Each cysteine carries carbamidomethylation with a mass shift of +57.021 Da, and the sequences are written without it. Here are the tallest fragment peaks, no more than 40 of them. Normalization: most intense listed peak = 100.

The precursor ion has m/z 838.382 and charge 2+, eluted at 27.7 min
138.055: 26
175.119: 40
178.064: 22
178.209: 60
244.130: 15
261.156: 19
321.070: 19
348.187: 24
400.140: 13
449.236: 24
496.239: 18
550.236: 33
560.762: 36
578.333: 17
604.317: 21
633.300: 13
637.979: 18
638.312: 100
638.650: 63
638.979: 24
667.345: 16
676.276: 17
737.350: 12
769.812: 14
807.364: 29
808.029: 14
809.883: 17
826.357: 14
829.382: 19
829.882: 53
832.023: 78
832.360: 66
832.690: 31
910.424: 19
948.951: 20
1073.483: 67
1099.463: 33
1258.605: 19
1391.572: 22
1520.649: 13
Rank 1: SDTNGKYENFATSNK, 99%
Formula: C70H106N20O28
Share of listed intensity explained: 21%
Bond coverage: 8 of 14
Measured neutral mass: 1674.749 Da
Matched peaks: y2-NH3+ at 244.130, y2+ at 261.156, y3+ at 348.187, b4-H2O+ at 400.140, y4+ at 449.236, y6+ at 667.345, y13++ at 737.350, prec-H2O++ at 829.382, y8+ at 910.424, y9+ at 1073.483, y11+ at 1258.605

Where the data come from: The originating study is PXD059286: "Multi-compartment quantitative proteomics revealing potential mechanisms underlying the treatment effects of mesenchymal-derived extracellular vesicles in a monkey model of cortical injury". Taxonomy: Macaca mulatta. The sample: material: depleted plasma; health: cortical injury of primary motor cortex; time: 14 days after injury (before second infusion). Proteins were subjected to digestion with trypsin. How were the spectra acquired? On Orbitrap Fusion Lumos, using HCD.